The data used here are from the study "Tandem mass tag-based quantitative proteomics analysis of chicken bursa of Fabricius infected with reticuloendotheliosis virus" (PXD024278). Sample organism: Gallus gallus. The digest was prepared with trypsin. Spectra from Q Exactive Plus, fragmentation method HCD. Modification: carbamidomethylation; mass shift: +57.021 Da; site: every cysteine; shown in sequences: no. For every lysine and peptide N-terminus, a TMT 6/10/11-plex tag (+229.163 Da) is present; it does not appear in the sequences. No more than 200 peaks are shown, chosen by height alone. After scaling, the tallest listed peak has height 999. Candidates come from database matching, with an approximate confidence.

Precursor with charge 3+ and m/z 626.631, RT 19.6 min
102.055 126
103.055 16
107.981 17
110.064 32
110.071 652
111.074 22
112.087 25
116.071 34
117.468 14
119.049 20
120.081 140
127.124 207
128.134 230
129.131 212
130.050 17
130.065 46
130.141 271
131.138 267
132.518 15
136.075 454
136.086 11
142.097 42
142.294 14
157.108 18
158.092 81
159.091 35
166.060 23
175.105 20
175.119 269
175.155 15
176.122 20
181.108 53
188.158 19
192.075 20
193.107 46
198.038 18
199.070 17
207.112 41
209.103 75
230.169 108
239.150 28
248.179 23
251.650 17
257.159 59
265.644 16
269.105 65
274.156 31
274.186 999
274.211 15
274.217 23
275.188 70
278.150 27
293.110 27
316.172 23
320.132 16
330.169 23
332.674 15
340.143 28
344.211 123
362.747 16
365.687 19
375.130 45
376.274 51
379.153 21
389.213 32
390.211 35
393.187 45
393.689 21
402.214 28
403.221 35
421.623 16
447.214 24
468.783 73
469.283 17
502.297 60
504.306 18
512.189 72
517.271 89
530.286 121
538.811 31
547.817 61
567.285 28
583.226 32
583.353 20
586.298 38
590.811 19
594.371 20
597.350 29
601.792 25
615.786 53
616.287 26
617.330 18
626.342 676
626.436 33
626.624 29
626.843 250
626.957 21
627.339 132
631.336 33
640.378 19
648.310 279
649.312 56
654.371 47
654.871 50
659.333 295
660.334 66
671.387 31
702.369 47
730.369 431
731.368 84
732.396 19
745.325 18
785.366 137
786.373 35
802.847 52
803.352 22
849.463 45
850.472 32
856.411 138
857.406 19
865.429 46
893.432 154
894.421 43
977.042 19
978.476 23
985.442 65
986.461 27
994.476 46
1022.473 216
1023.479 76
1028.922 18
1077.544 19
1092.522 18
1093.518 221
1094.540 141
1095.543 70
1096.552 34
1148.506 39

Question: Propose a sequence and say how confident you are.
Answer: NWEAYEAHMQDVR (prob. 0.99)

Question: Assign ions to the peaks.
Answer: 102.055 = imm(E), 110.071 = imm(H), 111.074 = imm(H) iso1, 112.087 = imm(R-NH3), 127.124 = reporter, 128.134 = reporter, 129.131 = reporter, 130.141 = reporter, 131.138 = reporter, 136.075 = imm(Y), 157.108 = y1-H2O+, 158.092 = y1-NH3+, 159.091 = imm(W), 175.119 = y1+, 176.122 = y1+ iso1, 181.108 = internal-AH-CO, 209.103 = internal-AH, 230.169 = tag ion, 257.159 = y2-NH3+, 269.105 = internal-HM, 274.186 = y2+, 275.188 = y2+ iso1, 293.110 = internal-YE, 340.143 = internal-AHM, 344.211 = b1+, 375.130 = internal-MQD, 389.213 = y3+, 393.187 = y6++, 393.689 = y6++ iso1, 502.297 = a2+, 512.189 = internal-HMQD, 517.271 = y4+, 530.286 = b2+, 615.786 = b8++, 616.287 = b8++ iso1, 631.336 = a3+, 648.310 = y5+, 649.312 = y5+ iso1, 659.333 = b3+, 660.334 = b3+ iso1, 702.369 = a4+, 730.369 = b4+, 731.368 = b4+ iso1, 785.366 = y6+, 786.373 = y6+ iso1, 802.847 = b11++, 803.352 = b11++ iso1, 856.411 = y7+, 857.406 = y7+ iso1, 893.432 = b5+, 985.442 = y8+, 994.476 = a6+, 1022.473 = b6+, 1023.479 = b6+ iso1, 1093.518 = b7+, 1148.506 = y9+

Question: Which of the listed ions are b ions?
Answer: b1, b2, b3, b4, b5, b6, b7, b8 and b11.

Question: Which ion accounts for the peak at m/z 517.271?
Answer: It is y4+ at m/z 517.271: the last 4 residues (QDVR), charge 1+.

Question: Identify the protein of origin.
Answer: Selenocysteine lyase (SCLY, A0A8V1A7S2), residues 319 to 331.

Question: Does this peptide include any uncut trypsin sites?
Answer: No.